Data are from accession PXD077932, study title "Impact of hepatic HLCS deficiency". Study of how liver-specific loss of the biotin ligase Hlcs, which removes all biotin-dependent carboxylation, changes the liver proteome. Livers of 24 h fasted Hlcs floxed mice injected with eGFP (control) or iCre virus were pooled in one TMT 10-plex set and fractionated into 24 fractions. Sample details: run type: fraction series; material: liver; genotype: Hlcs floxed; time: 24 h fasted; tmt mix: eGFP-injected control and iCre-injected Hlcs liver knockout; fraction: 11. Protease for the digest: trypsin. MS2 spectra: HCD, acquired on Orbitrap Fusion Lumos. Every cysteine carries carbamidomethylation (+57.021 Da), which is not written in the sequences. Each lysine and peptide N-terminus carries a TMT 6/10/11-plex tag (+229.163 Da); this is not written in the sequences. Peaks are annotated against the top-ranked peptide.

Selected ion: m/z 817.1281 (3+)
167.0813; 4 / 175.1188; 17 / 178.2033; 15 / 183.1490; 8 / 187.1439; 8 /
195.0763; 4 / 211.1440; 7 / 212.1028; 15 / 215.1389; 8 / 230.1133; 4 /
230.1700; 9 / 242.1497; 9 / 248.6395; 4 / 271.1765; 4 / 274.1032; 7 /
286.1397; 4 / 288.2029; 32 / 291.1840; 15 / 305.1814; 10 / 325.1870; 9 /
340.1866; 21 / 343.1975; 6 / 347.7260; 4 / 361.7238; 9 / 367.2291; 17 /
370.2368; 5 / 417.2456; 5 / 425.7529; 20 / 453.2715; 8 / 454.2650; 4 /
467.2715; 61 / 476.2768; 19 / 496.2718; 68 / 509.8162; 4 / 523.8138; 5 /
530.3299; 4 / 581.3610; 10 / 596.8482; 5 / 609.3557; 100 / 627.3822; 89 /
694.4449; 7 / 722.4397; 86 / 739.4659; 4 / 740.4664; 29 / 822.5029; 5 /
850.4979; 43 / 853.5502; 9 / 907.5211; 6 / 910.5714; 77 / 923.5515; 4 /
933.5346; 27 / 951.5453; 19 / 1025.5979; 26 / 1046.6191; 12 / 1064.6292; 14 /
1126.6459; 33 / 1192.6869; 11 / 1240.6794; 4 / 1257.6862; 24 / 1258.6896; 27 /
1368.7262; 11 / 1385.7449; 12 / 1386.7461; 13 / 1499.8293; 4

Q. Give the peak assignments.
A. 175.1188 (y1) | 288.2029 (y2) | 417.2456 (y3) | 530.3299 (y4) | 627.3822 (y5) | 740.4664 (y6) | 853.5502 (y7) | 910.5714 (y8) | 1025.5979 (y9) | 1126.6459 (y10) | 1257.6862 (y11) | 1385.7449 (y12) | 367.2291 (b1) | 496.2718 (b2) | 248.6395 (b2++) | 609.3557 (b3) | 305.1814 (b3++) | 722.4397 (b4) | 361.7238 (b4++) | 850.4979 (b5) | 425.7529 (b5++) | 951.5453 (b6) | 476.2768 (b6++) | 1064.6292 (b7) | 1192.6869 (b8) | 596.8482 (b8++) | 271.1765 (y2-NH3) | 1368.7262 (y12-NH3) | 933.5346 (b6-H2O) | 467.2715 (b6-H2O++) | 1046.6191 (b7-H2O) | 523.8138 (b7-H2O++) | 581.3610 (a3) | 694.4449 (a4) | 822.5029 (a5) | 923.5515 (a6) | 183.1490 (int IP-CO) | 187.1439 (int TL-CO) | 211.1440 (int IP) | 212.1028 (int QT-H2O) | 215.1389 (int TL) | 230.1133 (int QT) | 242.1497 (int IQ) | 274.1032 (int TDG) | 286.1397 (int DGL) | 325.1870 (int IQT-H2O) | 340.1866 (int PLE) | 343.1975 (int IQT) | 453.2715 (int IPLE) | 230.1700 (intact tag) | 1258.6896 (y11 M+1) | 1386.7461 (y12 M+1)

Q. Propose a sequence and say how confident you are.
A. HEIIQTLQMTDGLIPLEIR (0.99)

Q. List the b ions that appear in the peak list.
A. b1, b2, b3, b4, b5, b6, b7 and b8.